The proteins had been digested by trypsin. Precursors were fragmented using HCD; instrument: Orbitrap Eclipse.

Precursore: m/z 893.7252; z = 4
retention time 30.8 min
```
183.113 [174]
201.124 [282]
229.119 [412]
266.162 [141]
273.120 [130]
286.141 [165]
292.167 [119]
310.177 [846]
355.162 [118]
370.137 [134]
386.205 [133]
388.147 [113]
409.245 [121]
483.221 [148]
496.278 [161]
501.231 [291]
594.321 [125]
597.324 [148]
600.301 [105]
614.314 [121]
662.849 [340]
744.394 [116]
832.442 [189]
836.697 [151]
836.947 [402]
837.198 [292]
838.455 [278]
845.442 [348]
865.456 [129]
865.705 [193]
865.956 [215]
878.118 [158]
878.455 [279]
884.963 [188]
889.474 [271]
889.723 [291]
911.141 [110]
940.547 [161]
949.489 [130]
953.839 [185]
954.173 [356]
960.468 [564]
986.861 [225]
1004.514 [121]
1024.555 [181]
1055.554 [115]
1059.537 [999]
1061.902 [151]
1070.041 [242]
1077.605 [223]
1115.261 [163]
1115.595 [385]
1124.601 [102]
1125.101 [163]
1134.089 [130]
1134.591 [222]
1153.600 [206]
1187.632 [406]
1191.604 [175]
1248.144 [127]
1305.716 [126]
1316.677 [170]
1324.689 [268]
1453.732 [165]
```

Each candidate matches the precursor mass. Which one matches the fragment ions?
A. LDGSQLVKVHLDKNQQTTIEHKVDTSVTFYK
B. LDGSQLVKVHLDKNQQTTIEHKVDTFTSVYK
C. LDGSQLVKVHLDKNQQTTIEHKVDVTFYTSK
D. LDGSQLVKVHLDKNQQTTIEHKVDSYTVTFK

Option B: LDGSQLVKVHLDKNQQTTIEHKVDTFTSVYK. b and y ions matched in the spectrum: 33 for A, 35 for B, 31 for C and 31 for D.

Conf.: secure, 99%
Fragment assignments: a2 (201.12) | b2 (229.12) | int(HK) (266.16) | int(GSQ) (273.12) | b3 (286.14) | y2-H2O (292.17) | y2 (310.18) | b4-H2O (355.16) | int(GSQL) (386.21) | int(DGSQ) (388.15) | y3 (409.25) | b5-H2O (483.22) | y4 (496.28) | b5 (501.23) | y10^2 (594.32) | y5 (597.32) | b6 (614.31) | y11^2 (662.85) | y6 (744.39) | y29^4 (836.70) | y29^4+i (836.95) | y29^4+2i (837.20) | b15^2 (838.46) | y7 (845.44) | y30^4 (865.46) | y30^4+i (865.71) | y30^4+2i (865.96) | y22^3 (878.12) | y22^3+i (878.46) | y15^2 (884.96) | precursor-NH3^4 (889.47) | precursor-NH3^4+i (889.72) | y23^3 (911.14) | b9 (940.55) | y24^3 (953.84) | y24^3+i (954.17) | y8 (960.47) | y25^3 (986.86) | y17-NH3^2 (1004.51) | y26^3 (1024.56) | y9 (1059.54) | y18^2 (1070.04) | b10 (1077.61) | y29^3 (1115.26) | b20-H2O^2 (1115.60) | b20^2 (1124.60) | b20^2+i (1125.10) | y19^2 (1134.09) | y19^2+i (1134.59) | y30^3 (1153.60) | y10 (1187.63) | y20^2 (1191.60) | y21^2 (1248.14) | b12 (1305.72) | y22^2 (1316.68) | y11 (1324.69) | y12 (1453.73)